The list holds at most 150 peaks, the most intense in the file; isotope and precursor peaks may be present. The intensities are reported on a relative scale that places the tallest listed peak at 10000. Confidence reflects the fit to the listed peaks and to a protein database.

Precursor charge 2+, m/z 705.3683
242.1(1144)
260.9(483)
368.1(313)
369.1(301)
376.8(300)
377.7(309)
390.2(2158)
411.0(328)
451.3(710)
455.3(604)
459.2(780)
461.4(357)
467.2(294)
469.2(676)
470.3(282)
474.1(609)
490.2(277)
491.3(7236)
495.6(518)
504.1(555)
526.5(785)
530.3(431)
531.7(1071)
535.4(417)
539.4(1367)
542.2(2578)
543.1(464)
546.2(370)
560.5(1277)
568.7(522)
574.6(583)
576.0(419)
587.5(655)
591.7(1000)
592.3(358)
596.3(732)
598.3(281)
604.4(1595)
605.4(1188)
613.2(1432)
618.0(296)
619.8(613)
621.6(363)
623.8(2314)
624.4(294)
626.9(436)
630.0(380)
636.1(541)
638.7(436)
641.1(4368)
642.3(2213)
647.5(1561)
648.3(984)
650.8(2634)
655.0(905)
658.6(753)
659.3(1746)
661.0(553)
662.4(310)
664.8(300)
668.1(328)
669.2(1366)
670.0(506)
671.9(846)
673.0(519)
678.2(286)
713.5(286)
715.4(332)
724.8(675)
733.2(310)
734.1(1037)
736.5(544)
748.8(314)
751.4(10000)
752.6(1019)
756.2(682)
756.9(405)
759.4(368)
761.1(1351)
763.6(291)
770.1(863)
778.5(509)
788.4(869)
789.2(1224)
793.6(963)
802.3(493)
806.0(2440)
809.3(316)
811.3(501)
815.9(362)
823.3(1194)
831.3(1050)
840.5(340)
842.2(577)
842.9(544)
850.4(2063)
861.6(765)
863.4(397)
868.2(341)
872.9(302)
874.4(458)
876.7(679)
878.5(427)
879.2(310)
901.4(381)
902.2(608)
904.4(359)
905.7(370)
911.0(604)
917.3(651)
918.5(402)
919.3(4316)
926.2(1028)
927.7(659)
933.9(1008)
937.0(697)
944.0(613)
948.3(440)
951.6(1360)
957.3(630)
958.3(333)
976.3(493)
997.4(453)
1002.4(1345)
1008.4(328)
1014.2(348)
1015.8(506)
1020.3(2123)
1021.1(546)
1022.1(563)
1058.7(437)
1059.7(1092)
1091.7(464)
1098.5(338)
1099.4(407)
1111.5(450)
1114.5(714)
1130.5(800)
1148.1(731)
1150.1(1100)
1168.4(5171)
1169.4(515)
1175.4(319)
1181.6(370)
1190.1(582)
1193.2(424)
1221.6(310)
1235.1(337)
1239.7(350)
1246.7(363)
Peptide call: (cam)-LAGC(cam)TVFITGASR (prob. 85%)
Modified residues: carbamidomethylation on the N-terminus and carbamidomethylation on C4; Chemical formula: C60H100N18O19S; Error: +6.2 ppm; Bond coverage: 9 of 12; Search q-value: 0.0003; Residues whose order the peaks leave open: G10-R13
Ions assigned: 242.1 b2; 390.2 y4; 459.2 b4; 491.3 y5; 542.2 b5-H2O; 543.1 b5-H2O+i; 604.4 y6; 641.1 b6-H2O; 642.3 b6-H2O+i; 659.3 b6; 751.4 y7; 788.4 b7-H2O; 850.4 y8; 901.4 b8-H2O; 919.3 b8; 951.6 y9; 1002.4 b9-H2O; 1111.5 y10; 1130.5 b11-H2O; 1168.4 y11; 1169.4 y11+i; 1221.6 y12-H2O; 1239.7 y12

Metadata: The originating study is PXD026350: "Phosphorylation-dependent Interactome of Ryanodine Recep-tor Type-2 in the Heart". Taxon: Mus musculus. Conditions of this sample: material: heart ventricle lysate. enzyme=trypsin. These are CID spectra acquired on LTQ Orbitrap Discovery. Fragment tolerance: 0.5 m/z.